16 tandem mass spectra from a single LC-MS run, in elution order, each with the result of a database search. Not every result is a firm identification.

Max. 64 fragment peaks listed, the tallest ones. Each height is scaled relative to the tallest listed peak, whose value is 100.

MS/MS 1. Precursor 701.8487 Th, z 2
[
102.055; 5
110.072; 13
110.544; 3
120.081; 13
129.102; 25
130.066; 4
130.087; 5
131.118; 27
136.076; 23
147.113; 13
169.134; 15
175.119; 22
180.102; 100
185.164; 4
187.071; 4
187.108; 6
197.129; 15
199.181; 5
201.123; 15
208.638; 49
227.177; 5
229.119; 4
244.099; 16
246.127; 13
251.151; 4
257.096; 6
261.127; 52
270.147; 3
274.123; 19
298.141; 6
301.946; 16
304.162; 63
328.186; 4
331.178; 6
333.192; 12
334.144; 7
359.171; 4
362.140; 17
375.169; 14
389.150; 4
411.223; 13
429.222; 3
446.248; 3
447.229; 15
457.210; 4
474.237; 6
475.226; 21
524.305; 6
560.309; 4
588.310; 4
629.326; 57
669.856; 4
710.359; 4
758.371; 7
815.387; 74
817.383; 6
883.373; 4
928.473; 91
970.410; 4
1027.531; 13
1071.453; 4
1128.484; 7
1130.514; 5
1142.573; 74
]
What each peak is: [(928.473, "y8"), (1142.573, "y10"), (815.387, "y7"), (304.162, "y2"), (629.326, "y5"), (261.127, "b2"), (175.119, "y1"), (475.226, "b4"), (362.140, "internal M[Oxidation]N[Deamidated]V"), (201.123, "internal ID-CO"), (447.229, "a4"), (197.129, "b2-CH4SO"), (1027.531, "y9"), (411.223, "b4-CH4SO"), (758.371, "y6"), (524.305, "b5-CH4SO"), (102.055, "Imm-E"), (457.210, "b4-H2O"), (560.309, "a5"), (328.186, "internal N[Deamidated]VL"), (229.119, "internal ID"), (187.071, "internal GE"), (588.310, "b5")]
Ranking:
* IM[Oxidation]N[Deamidated]VLGEPIDER [95%]
PTMs: oxidation on M2 and deamidation on N3; Explained intensity: 54%

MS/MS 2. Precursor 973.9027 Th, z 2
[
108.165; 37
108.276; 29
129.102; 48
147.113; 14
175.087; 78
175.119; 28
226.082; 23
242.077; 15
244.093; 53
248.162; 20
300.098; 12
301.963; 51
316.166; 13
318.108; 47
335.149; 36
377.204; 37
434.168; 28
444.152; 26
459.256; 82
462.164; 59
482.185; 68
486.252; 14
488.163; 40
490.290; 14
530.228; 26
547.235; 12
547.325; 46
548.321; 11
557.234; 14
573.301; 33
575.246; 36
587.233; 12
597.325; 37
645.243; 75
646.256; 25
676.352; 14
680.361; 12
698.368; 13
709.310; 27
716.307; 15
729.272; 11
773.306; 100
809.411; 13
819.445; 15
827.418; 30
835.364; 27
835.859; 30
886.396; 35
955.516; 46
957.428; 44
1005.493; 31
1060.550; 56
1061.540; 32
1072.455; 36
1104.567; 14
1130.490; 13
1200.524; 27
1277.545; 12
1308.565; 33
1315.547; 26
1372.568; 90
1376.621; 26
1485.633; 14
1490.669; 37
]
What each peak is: [(773.306, "y5"), (1372.568, "y11"), (645.243, "y4"), (482.185, "y3"), (462.164, "b4"), (957.428, "y7"), (335.149, "y2"), (1072.455, "y8"), (575.246, "b5"), (886.396, "y6"), (1308.565, "y11-CH4SO"), (835.859, "y13-NH3 2+"), (175.119, "y1"), (434.168, "a4"), (1200.524, "y9"), (709.310, "y5-CH4SO"), (835.364, "y13-H2O 2+"), (1315.547, "y10"), (444.152, "b4-H2O"), (242.077, "b3-H2O"), (557.234, "b5-H2O"), (1485.633, "y12"), (729.272, "b7-H2O")]
Ranking:
* GSDW[Oxidation]LGDQDAIQYM[Oxidation]C[Carbamidomethyl]R [75%]

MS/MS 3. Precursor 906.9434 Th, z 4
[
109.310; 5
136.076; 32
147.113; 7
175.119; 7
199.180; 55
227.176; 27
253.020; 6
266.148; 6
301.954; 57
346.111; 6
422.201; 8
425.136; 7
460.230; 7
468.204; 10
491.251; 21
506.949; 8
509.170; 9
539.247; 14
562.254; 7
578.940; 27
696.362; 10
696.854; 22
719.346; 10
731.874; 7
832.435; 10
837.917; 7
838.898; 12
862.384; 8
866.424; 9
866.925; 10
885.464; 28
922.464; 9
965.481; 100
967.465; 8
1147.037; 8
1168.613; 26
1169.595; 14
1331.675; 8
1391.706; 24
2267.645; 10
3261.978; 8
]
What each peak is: [(965.481, "y18 2+"), (199.180, "a2"), (136.076, "Imm-Y"), (885.464, "b8"), (227.176, "b2"), (1168.613, "b11"), (1391.706, "y12"), (491.251, "y4"), (539.247, "internal PTGPDA"), (838.898, "b15-H2O 2+"), (866.925, "y16 2+ iso1"), (696.362, "y12 2+"), (719.346, "y6"), (832.435, "y7"), (468.204, "internal PTGPD"), (866.424, "y16 2+"), (1331.675, "b12"), (1147.037, "y21 2+"), (837.917, "y15 2+"), (147.113, "y1"), (731.874, "y13 2+"), (266.148, "internal APP")]
Ranking:
* LITDNKAEPSVYDTM[Oxidation]PTGPDAPPEHVILDENTK isolated at M+1 [90%]
PTMs: oxidation on M15; Explained intensity: 66%

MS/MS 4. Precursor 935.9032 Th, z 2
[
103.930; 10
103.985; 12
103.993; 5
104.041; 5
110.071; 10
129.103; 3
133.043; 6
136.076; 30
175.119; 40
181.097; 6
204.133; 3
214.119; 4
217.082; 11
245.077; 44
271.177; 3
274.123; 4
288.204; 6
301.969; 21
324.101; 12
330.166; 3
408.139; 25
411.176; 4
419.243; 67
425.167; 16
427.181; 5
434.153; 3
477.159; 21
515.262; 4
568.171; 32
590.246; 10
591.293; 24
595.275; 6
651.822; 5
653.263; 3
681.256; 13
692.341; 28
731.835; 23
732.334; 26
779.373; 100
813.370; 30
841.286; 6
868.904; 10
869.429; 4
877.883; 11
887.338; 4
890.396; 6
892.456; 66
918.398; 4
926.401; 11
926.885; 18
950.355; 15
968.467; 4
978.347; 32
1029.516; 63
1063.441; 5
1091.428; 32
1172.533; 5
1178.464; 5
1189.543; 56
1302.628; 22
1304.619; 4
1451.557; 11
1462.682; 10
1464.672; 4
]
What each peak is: [(779.373, "y7"), (419.243, "y3"), (892.456, "y8"), (1029.516, "y9"), (1189.543, "y10"), (245.077, "b2"), (175.119, "y1"), (568.171, "b4"), (1091.428, "b8"), (978.347, "b7"), (813.370, "y13 2+"), (136.076, "Imm-Y"), (692.341, "y6"), (732.334, "y12 2+ iso1"), (408.139, "b3"), (591.293, "y5"), (731.835, "y12 2+"), (1302.628, "y11"), (926.885, "precursor-NH3 2+"), (950.355, "a7"), (681.256, "b5"), (324.101, "internal YC[Carbamidomethyl]"), (217.082, "a2"), (926.401, "precursor-H2O 2+"), (1451.557, "b12"), (877.883, "y14 2+"), (110.071, "Imm-H"), (288.204, "y2"), (595.275, "y10 2+"), (841.286, "b6"), (133.043, "Imm-C(cam)"), (1063.441, "a8"), (1178.464, "b9"), (651.822, "y11 2+"), (274.123, "internal C[Carbamidomethyl]L"), (515.262, "y9 2+"), (653.263, "a5"), (271.177, "y2-NH3"), (434.153, "internal C[Carbamidomethyl]LC[Carbamidomethyl]")]
Ranking:
* DEYC[Carbamidomethyl]LC[Carbamidomethyl]HLSTGDMLR isolated at M+1 [99%]
PTMs: carbamidomethylation on C4 and carbamidomethylation on C6; Explained intensity: 83%

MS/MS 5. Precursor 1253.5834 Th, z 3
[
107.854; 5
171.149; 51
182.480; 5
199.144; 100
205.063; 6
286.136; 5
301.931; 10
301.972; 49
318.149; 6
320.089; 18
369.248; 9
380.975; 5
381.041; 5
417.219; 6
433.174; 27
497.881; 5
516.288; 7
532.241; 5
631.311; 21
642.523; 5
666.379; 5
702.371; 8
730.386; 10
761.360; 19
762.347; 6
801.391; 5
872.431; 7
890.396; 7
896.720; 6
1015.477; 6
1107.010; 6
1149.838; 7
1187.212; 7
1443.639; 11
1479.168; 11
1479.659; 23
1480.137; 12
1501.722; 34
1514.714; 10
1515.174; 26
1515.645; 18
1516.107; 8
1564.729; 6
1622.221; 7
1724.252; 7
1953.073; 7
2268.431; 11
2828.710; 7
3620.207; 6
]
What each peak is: [(199.144, "b2"), (171.149, "a2"), (433.174, "internal IGM[Oxidation]D"), (1515.174, "y26 2+"), (1479.659, "y25 2+"), (631.311, "b6"), (761.360, "y7"), (730.386, "b7"), (369.248, "b4"), (1724.252, "y30 2+"), (890.396, "y8"), (516.288, "b5"), (1622.221, "y28 2+"), (1149.838, "y30 3+"), (1015.477, "y17 2+"), (318.149, "internal IGM[Oxidation]"), (417.219, "internal VIGM[Oxidation]"), (1564.729, "y27 2+"), (205.063, "internal GM[Oxidation]")]
Ranking:
* VVIGM[Oxidation]DVAASEFYSEDKTYDLN[Deamidated]FKEENNNGSQK [80%]

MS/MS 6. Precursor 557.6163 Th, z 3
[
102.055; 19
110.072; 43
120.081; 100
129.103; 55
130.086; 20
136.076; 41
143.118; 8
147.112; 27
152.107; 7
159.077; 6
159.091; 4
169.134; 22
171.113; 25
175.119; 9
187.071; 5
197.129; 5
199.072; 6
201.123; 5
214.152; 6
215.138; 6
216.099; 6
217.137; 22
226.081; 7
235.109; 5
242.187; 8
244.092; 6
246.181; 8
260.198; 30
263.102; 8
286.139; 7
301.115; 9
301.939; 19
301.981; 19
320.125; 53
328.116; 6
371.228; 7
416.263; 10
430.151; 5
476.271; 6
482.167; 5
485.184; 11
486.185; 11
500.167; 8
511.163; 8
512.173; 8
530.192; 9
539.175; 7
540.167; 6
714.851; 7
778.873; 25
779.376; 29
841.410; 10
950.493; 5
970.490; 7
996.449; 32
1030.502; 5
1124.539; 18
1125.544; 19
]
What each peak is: [(120.081, "Imm-F"), (129.103, "y1-H2O"), (320.125, "internal GDF"), (996.449, "y8"), (260.198, "y2"), (779.376, "y13 2+ iso1"), (147.112, "y1"), (171.113, "b2"), (778.873, "y13 2+"), (130.086, "y1-NH3"), (102.055, "Imm-E"), (1125.544, "y9 iso1"), (1124.539, "y9"), (242.187, "y2-H2O"), (143.118, "a2"), (371.228, "y3-H2O"), (286.139, "b3"), (476.271, "y4")]
Ranking:
* IGDFIKEDEFSELK isolated at M+1 [99%]
PTMs: none; Explained intensity: 55%

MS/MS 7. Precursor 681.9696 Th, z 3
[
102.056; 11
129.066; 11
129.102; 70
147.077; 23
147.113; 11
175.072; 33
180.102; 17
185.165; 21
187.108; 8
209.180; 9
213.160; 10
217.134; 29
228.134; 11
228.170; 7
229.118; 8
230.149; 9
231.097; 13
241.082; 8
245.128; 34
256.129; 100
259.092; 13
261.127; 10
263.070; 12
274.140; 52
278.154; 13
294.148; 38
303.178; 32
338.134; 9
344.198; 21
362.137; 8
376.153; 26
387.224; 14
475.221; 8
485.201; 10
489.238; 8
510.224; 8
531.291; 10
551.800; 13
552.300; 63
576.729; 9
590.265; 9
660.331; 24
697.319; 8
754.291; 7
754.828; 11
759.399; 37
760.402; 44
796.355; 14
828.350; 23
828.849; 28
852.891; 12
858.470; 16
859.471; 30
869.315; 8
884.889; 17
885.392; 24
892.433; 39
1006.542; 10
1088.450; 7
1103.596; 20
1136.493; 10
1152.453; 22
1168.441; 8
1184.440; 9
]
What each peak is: [(256.129, "b3-H2O"), (129.102, "y1-H2O"), (274.140, "b3"), (294.148, "y2"), (175.072, "b2"), (147.077, "a2"), (1152.453, "y9"), (387.224, "b4"), (147.113, "y1"), (102.056, "Imm-E"), (230.149, "y2-CH4SO"), (576.729, "y9 2+"), (510.224, "y4"), (869.315, "y7"), (754.291, "y6"), (1088.450, "y9-CH4SO")]
Ranking:
* SSVLM[Dioxidation]DVKPWDDETDM[Oxidation]K [60%]
* SSVLMDVKPW[Dioxidation]DDETDM[Oxidation]K [20%]
The fragments leave the site open.

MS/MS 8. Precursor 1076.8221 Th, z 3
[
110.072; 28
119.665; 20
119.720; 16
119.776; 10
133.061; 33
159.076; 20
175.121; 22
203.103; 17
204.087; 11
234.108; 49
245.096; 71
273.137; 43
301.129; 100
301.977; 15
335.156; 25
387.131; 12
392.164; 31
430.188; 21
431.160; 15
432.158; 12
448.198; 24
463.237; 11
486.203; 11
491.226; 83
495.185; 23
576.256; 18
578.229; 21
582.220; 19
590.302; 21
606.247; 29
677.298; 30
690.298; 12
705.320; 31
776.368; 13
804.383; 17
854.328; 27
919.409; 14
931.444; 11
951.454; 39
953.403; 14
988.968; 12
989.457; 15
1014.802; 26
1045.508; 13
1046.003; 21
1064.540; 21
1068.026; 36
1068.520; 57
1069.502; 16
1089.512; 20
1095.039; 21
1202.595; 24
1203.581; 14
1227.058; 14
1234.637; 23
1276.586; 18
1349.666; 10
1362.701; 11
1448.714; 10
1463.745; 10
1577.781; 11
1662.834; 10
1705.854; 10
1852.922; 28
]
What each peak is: [(234.108, "y2"), (133.061, "y1"), (392.164, "internal PM[Oxidation]F"), (677.298, "b6"), (110.072, "Imm-H"), (854.328, "y8"), (1014.802, "y27 3+"), (335.156, "y3"), (495.185, "y4"), (590.302, "internal PM[Oxidation]FVV"), (578.229, "b5"), (159.076, "a2"), (582.220, "y5"), (1276.586, "y23 2+"), (431.160, "b4"), (953.403, "y9"), (1227.058, "y22 2+"), (776.368, "b7")]
Ranking:
* DAPM[Oxidation]FVVGVNEHEYKSDLDIVSNASC[Carbamidomethyl]TTN [90%]
PTMs: oxidation on M4 and carbamidomethylation on C26; Explained intensity: 29%

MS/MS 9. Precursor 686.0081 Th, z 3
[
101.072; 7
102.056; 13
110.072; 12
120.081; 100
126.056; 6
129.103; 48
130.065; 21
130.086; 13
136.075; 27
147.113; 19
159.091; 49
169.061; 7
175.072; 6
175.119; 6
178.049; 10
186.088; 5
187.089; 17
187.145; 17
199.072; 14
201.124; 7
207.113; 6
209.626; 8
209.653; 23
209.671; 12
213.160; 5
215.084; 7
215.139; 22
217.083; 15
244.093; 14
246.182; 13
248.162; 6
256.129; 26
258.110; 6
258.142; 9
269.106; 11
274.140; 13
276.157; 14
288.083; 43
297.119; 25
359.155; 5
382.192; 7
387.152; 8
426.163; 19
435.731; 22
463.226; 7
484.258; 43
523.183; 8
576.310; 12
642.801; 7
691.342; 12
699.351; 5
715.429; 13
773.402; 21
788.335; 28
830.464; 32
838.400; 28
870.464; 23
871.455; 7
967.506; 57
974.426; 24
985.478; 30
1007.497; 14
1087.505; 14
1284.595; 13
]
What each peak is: [(967.506, "y9"), (159.091, "Imm-W"), (129.103, "y1-H2O"), (484.258, "y9 2+"), (788.335, "b6"), (136.075, "Imm-Y"), (974.426, "b7"), (870.464, "y8"), (435.731, "y8 2+"), (773.402, "y7"), (147.113, "y1"), (1087.505, "b8"), (102.056, "Imm-E"), (130.086, "y1-NH3"), (110.072, "Imm-H"), (269.106, "b2"), (382.192, "b3"), (248.162, "y2")]
Ranking:
* MHLYNEWLPPPVAEETK isolated at M+2 [99%]
PTMs: none; Explained intensity: 38%

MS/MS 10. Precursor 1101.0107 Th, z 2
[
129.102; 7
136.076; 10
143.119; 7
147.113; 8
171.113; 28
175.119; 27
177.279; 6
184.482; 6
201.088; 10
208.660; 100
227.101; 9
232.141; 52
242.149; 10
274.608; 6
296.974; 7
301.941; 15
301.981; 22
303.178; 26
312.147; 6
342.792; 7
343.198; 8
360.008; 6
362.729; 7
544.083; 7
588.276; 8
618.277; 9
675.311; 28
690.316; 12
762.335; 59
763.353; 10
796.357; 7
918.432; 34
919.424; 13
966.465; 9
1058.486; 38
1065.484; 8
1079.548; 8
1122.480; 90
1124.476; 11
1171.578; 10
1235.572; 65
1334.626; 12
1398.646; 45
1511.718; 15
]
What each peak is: [(1122.480, "y12"), (1235.572, "y13"), (762.335, "y8"), (1398.646, "y14"), (1058.486, "y12-CH4SO"), (918.432, "y10"), (171.113, "b2"), (675.311, "y7"), (175.119, "y1"), (303.178, "y3"), (1511.718, "y15"), (690.316, "b7"), (1171.578, "y13-CH4SO"), (242.149, "b3"), (201.088, "internal AE"), (136.076, "Imm-Y"), (966.465, "b9"), (618.277, "y6"), (1079.548, "b10"), (1065.484, "y21 2+"), (143.119, "a2")]
Ranking:
* AVAEN[Deamidated]GFLYLGM[Oxidation]GVSGGEEGAR [95%]
PTMs: deamidation on N5 and oxidation on M12; Explained intensity: 62%

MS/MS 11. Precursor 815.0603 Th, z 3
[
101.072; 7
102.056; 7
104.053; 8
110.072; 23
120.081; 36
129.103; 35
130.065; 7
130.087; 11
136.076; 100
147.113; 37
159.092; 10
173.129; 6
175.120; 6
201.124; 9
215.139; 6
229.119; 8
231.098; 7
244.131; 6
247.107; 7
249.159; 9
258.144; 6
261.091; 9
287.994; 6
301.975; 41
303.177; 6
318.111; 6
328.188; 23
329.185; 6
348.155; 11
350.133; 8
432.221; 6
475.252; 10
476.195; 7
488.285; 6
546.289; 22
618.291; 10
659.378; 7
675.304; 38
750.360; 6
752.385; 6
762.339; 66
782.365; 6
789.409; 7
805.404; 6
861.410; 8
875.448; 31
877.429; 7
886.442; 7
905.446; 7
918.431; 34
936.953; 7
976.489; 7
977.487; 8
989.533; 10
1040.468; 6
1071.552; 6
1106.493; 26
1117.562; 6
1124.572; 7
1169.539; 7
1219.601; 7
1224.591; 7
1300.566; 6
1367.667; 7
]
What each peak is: [(136.076, "Imm-Y"), (762.339, "y8"), (675.304, "y7"), (120.081, "Imm-F"), (918.431, "y10"), (1106.493, "y12"), (618.291, "y6"), (104.053, "Imm-M"), (861.410, "y9"), (102.056, "a1"), (258.144, "b2"), (432.221, "y4"), (329.185, "b3"), (782.365, "b8-H2O"), (244.131, "internal GVS"), (175.120, "y1"), (303.177, "y3")]
Ranking:
* EKAVAEN[Deamidated]GFLYLGMGVSGGEEGAR isolated at M+1 [90%]
PTMs: deamidation on N7; Explained intensity: 43%

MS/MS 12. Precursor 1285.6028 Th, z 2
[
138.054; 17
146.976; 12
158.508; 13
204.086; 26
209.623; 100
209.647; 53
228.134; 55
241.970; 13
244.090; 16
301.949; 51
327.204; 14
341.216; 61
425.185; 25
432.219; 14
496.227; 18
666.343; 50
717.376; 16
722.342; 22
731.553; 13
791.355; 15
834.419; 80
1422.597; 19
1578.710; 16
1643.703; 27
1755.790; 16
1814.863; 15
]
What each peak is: [(834.419, "y7"), (341.216, "b3"), (228.134, "b2"), (666.343, "b6-NH3"), (425.185, "y3"), (1422.597, "y12"), (496.227, "y4"), (1578.710, "y14-CH4SO"), (1755.790, "y15"), (244.090, "internal NE"), (327.204, "internal LVN")]
Ranking:
* QVLVNEMLGYTDENEPLQAMM[Oxidation]K isolated at M+1 [50%]
* QVLVNEMLGYTDENEPLQAM[Oxidation]MK isolated at M+1 [40%]
The fragments leave the site open.

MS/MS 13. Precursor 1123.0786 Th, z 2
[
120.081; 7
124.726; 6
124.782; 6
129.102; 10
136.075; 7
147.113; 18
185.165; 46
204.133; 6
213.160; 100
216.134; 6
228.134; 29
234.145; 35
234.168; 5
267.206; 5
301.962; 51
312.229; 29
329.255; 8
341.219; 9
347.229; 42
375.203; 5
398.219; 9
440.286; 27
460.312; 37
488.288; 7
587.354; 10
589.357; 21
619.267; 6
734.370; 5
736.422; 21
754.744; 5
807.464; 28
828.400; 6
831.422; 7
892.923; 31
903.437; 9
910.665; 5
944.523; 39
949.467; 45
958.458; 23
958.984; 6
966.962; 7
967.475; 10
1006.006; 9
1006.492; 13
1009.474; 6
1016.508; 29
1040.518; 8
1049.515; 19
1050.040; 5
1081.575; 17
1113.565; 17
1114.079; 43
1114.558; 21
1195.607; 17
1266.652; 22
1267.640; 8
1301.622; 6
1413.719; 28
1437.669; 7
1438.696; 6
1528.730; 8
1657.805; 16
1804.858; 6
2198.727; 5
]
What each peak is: [(213.160, "b2"), (185.165, "a2"), (949.467, "b16 2+"), (347.229, "y3"), (944.523, "y8"), (460.312, "y4"), (234.145, "y2"), (892.923, "b15 2+"), (312.229, "b3"), (228.134, "internal VQ"), (1016.508, "y17 2+"), (1413.719, "y12"), (807.464, "y7"), (440.286, "b4"), (958.458, "y16-NH3 2+"), (1266.652, "y11"), (736.422, "y6"), (589.357, "y5"), (1049.515, "b9"), (147.113, "y1"), (1113.565, "precursor-H2O 2+"), (1195.607, "y10"), (1081.575, "y9"), (1657.805, "y14"), (129.102, "y1-H2O"), (587.354, "b5"), (1006.006, "b17 2+"), (341.219, "internal LVQ"), (1528.730, "y13"), (1040.518, "b18-H2O 2+"), (120.081, "Imm-F"), (1437.669, "b12"), (488.288, "internal LVQF"), (966.962, "y16 2+"), (831.422, "b7"), (1804.858, "y15"), (828.400, "b14 2+"), (216.134, "y2-H2O"), (375.203, "internal VQF")]
Ranking:
* VLVQFEDFANHHAFELLSK isolated at M+1 [99%]
PTMs: none; Explained intensity: 76%

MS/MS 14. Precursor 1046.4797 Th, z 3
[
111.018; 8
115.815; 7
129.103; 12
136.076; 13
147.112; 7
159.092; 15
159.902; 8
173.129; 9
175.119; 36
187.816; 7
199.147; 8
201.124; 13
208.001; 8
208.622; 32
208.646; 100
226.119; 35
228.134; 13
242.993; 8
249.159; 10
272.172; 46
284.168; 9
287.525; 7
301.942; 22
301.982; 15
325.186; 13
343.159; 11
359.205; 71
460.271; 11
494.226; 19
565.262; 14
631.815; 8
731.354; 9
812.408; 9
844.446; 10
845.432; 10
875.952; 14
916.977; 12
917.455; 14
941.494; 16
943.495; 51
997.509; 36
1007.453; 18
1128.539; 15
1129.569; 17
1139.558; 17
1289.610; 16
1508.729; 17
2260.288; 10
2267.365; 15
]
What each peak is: [(359.205, "y3"), (943.495, "b8"), (272.172, "y2"), (175.119, "y1"), (997.509, "y9"), (1129.569, "b9"), (1289.610, "b10"), (159.092, "Imm-W"), (1128.539, "y10"), (136.076, "Imm-Y"), (228.134, "y4-NH3 2+"), (844.446, "b7"), (731.354, "b6")]
Ranking:
* RYPNAEIVWC[Carbamidomethyl]QEEAM[Oxidation]NMGAFSYISPR isolated at M+2 [80%]
* RYPNAEIVWC[Carbamidomethyl]QEEAMNM[Oxidation]GAFSYISPR isolated at M+2 [5%]
The fragments leave the site open.

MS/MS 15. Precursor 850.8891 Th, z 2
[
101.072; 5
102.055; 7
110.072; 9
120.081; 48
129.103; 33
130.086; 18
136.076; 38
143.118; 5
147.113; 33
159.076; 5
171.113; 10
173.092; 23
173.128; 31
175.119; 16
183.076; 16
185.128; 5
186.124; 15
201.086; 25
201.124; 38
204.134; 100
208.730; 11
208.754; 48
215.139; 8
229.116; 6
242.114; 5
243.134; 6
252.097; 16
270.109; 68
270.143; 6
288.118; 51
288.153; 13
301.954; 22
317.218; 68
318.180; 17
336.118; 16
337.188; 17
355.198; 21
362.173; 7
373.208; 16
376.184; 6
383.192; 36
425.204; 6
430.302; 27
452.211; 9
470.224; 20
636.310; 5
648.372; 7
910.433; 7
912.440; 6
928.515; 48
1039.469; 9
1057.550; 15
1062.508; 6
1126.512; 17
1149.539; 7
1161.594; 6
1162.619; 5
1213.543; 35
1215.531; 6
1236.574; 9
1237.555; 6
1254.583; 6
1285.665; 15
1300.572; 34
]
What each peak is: [(204.134, "y2"), (317.218, "y3"), (270.109, "b3-H2O"), (288.118, "b3"), (201.124, "internal SL"), (383.192, "b4-H2O"), (1213.543, "y10"), (1300.572, "y11"), (129.103, "y1-H2O"), (147.113, "y1"), (173.128, "internal SL-CO"), (430.302, "y4"), (201.086, "b2"), (173.092, "a2"), (470.224, "b5-H2O"), (130.086, "y1-NH3"), (1126.512, "y9"), (183.076, "b2-H2O"), (186.124, "y2-H2O"), (288.153, "internal SLS"), (171.113, "internal LG"), (1039.469, "y8"), (1236.574, "y11-CH4SO"), (1149.539, "y10-CH4SO"), (648.372, "y5"), (910.433, "y7"), (102.055, "a1"), (270.143, "internal SLS-H2O"), (1062.508, "y9-CH4SO"), (143.118, "internal LG-CO"), (159.076, "internal AS")]
Ranking:
* EASLSSSEM[Oxidation]DW[Dioxidation]ILGK [90%]
PTMs: oxidation on M9 and dioxidation on W11; Explained intensity: 62%

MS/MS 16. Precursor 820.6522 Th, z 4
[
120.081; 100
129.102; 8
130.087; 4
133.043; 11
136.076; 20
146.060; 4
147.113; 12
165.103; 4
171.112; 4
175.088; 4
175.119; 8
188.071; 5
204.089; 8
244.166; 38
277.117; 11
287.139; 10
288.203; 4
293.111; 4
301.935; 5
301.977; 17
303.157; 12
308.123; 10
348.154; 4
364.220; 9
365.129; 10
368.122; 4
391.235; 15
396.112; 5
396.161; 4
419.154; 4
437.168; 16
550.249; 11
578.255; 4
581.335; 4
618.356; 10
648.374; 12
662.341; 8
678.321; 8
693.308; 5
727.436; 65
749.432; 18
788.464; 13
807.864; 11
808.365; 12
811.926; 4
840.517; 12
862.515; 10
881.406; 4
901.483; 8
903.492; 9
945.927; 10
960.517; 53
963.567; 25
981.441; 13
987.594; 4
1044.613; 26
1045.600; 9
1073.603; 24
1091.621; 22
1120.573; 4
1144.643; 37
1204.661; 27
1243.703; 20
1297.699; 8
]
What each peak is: [(120.081, "Imm-F"), (727.436, "y6"), (1204.661, "y10"), (1044.613, "y9"), (136.076, "Imm-Y"), (981.441, "b17 2+"), (808.365, "b14 2+ iso1"), (840.517, "y7"), (147.113, "y1"), (133.043, "Imm-C(cam)"), (807.864, "b14 2+"), (365.129, "internal C[Carbamidomethyl]GF"), (945.927, "b16 2+"), (364.220, "y6 2+"), (129.102, "y1-H2O"), (204.089, "b5 3+"), (693.308, "b12 2+"), (348.154, "internal FEA"), (130.087, "y1-NH3"), (987.594, "y8"), (881.406, "b15 2+")]
Ranking:
* DDNHKPEMALAYTQFEALC[Carbamidomethyl]GFIPLQELK isolated at M+1 [90%]
PTMs: carbamidomethylation on C19; Explained intensity: 42%

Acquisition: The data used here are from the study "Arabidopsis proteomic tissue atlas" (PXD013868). The sample is from Arabidopsis thaliana. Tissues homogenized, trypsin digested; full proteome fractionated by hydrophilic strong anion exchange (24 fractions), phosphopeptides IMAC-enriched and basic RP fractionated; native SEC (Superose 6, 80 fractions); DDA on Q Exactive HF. Digestion of the proteins employed trypsin. The fragmentation method was HCD, and the measurements were made on Q Exactive HF.